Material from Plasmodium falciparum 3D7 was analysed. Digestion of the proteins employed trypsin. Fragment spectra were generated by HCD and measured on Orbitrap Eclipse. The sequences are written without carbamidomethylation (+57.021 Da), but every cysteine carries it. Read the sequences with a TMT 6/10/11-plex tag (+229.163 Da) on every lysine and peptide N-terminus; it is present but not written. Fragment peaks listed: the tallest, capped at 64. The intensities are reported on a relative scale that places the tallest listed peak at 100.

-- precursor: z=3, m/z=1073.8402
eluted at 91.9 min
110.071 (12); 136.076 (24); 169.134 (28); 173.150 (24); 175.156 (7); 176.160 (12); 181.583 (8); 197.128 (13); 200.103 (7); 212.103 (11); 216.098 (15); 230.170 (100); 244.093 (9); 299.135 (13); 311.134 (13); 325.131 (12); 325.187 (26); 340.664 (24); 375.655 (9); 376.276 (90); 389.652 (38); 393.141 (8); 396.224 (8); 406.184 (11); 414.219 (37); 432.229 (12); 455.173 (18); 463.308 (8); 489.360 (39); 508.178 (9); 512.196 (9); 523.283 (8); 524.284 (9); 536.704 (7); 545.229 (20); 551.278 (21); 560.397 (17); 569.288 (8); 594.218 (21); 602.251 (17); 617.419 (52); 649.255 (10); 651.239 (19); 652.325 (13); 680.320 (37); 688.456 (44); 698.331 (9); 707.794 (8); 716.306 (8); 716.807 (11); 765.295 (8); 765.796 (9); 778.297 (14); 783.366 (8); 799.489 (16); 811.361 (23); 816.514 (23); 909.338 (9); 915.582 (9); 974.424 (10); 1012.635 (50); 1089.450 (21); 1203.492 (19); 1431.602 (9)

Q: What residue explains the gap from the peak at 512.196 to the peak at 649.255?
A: Observed difference: 137.059. Matching residue: histidine (H). Residue mass: 137.059.

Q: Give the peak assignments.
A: 376.276: y1 +K; 489.360: y2 +I; 560.397: y3 +A; 617.419: y4 +G; 688.456: y5 +A; 816.514: y6 +Q; 915.582: y7 +V; 1012.635: y8 +P; 512.196: b2 +S[Phospho]D; 649.255: b3 +H; 325.131: b3++; 778.297: b4 +E; 389.652: b4++; 909.338: b5 +M; 455.173: b5++; 536.704: b6++ +Y; 594.218: b7++ +D; 651.239: b8++ +N; 765.295: b10++ +ID; 799.489: y6-NH3; 414.219: b2-H3PO4; 551.278: b3-H3PO4; 680.320: b4-H3PO4; 340.664: b4-H3PO4++; 811.361: b5-H3PO4; 406.184: b5-H3PO4++; 974.424: b6-H3PO4; 1089.450: b7-H3PO4; 545.229: b7-H3PO4++; 1203.492: b8-H3PO4; 602.251: b8-H3PO4++; 1431.602: b10-H3PO4; 716.306: b10-H3PO4++; 169.134: int. PV-CO; 197.128: int. PV; 200.103: int. QA; 216.098: int. SQ; 244.093: int. DAG; 325.187: int. PVQ; 393.141: int. YDN; 396.224: int. PVQA; 524.284: int. PVQAGA; 110.071: imm. H; 136.076: imm. Y; 230.170: cleaved tag; 716.807: b10-H3PO4++ isotope; 765.796: b10++ isotope

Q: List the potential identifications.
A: S[Phospho]DHEMYDNIDAGASQTYPVQAGAIK (0.99)

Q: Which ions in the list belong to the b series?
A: b2, b3, b4, b5, b6, b7, b8 and b10.

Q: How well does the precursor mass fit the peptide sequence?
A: Error -0.3 ppm vs. calculated m/z 1073.8405.